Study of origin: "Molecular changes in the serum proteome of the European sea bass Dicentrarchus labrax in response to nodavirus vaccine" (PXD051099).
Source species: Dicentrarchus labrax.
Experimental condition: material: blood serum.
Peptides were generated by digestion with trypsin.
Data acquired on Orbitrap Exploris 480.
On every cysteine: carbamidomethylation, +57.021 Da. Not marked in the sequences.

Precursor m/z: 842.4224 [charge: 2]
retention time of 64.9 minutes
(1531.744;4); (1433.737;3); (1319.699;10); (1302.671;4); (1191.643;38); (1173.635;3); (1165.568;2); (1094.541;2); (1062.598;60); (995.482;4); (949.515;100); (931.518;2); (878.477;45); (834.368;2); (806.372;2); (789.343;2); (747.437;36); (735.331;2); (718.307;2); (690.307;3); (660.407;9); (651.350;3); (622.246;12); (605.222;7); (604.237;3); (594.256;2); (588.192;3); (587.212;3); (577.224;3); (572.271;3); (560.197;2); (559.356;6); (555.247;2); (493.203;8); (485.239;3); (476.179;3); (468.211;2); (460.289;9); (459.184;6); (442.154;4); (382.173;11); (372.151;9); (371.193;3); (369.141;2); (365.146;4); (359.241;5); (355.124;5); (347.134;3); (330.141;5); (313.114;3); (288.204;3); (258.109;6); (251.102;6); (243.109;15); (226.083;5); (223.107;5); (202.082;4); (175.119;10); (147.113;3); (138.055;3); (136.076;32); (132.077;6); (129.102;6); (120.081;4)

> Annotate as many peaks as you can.
y1 at 175.119; y2 at 288.204; y3 at 359.241; y4 at 460.289; y5 at 559.356; y6 at 660.407; y7 at 747.437; y8 at 878.477; y9 at 949.515; y10 at 1062.598; y11 at 1191.643; y12 at 1319.699; y13 at 1433.737; b2 at 251.102; b3 at 365.146; b4 at 493.203; b5 at 622.246; b6 at 735.331; b7 at 806.372; y11-H2O at 1173.635; y12-NH3 at 1302.671; y12-H2O^2+ at 651.350; b3-H2O at 347.134; b4-NH3 at 476.179; b5-H2O at 604.237; b5-NH3 at 605.222; b6-NH3 at 718.307; b7-NH3 at 789.343; a2 at 223.107; a5 at 594.256; int(SN) at 202.082; int(NQ) at 243.109; int(QE) at 258.109; int(SNQ) at 330.141; int(QEI) at 371.193; int(NQE) at 372.151; int(SNQE) at 459.184; int(NQEI) at 485.239; immonium Y at 136.076

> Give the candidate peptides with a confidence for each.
{"YSNQEIAMSTVTALR": "confident, 99%"}

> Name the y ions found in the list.
y1, y2, y3, y4, y5, y6, y7, y8, y9, y10, y11, y12 and y13.

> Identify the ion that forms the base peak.
m/z 949.515, ion y9, the last 9 residues (AMSTVTALR), charge 1+.

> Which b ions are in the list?
b2, b3, b4, b5, b6 and b7.